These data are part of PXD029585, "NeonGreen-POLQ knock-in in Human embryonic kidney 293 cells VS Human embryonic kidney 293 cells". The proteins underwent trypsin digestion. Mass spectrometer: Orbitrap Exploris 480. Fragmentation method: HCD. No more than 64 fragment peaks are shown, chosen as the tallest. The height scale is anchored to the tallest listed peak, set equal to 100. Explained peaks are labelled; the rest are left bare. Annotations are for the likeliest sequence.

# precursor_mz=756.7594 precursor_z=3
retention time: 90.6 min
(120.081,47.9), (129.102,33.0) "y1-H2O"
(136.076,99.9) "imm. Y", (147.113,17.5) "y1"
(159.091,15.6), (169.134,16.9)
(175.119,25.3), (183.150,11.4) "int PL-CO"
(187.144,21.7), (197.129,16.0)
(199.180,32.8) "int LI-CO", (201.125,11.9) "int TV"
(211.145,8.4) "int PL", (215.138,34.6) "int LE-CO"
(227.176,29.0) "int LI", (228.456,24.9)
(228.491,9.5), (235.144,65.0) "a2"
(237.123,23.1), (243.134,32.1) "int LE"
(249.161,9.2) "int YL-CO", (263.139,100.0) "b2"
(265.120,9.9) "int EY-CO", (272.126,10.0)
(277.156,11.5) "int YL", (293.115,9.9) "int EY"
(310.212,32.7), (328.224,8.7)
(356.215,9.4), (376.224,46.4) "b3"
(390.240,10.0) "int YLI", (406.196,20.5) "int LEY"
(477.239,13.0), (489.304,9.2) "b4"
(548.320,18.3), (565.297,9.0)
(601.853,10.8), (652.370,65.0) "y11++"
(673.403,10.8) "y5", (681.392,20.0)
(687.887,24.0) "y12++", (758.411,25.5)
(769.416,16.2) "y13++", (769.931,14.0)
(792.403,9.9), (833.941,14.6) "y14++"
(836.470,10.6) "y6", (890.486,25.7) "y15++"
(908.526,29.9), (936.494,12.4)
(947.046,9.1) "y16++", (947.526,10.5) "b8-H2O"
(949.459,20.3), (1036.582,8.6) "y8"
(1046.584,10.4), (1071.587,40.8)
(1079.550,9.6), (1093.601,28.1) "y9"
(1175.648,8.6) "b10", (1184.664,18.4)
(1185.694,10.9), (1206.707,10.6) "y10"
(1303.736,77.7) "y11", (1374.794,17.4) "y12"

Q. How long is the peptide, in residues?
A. Its length is 19 residues.

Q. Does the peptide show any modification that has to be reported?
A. Nope.

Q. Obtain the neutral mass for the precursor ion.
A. Taking the proton mass 1.00728 off the m/z and then multiplying by 3 gives 2267.256 Da.

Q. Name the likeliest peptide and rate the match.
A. VYLILEYAPLGTVYRELQK, 0.99

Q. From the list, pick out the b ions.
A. b2, b3, b4 and b10.

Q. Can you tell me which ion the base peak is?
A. It is b2 at m/z 263.139: the first 2 residues (VY), charge 1+.

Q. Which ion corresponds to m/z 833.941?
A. mz=833.941; ion=y14++; description=the last 14 residues (EYAPLGTVYRELQK), charge 2+

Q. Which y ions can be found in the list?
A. y1, y5, y6, y8, y9, y10, y11, y12, y13, y14, y15 and y16.